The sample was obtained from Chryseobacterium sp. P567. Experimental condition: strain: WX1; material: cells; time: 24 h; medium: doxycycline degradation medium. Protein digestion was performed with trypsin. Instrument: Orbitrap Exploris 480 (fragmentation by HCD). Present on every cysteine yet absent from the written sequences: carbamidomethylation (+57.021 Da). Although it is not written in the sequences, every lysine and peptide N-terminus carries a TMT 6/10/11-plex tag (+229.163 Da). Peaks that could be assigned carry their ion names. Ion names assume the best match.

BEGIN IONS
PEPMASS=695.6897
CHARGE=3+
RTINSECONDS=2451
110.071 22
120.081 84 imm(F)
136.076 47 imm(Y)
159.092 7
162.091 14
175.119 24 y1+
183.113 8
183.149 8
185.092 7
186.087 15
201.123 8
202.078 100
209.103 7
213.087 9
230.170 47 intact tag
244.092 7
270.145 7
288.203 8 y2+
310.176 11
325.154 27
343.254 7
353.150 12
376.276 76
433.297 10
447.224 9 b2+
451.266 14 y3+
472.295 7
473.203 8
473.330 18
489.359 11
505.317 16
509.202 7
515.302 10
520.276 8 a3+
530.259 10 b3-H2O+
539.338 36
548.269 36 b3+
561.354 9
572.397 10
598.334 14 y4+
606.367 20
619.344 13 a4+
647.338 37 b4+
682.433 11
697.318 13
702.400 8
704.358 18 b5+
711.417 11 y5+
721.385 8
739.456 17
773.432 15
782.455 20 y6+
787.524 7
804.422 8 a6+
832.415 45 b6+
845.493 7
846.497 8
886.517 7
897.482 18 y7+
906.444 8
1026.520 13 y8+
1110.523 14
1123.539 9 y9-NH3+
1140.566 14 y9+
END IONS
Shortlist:
  GCTVGQLNEDALFYLR [99%]
PTMs: only the fixed ones
Monoisotopic mass: 2084.0564 Da
Explained intensity: 44%
Precursor neutral mass: 2084.047 Da
Peptide ends: one end was not made by the enzyme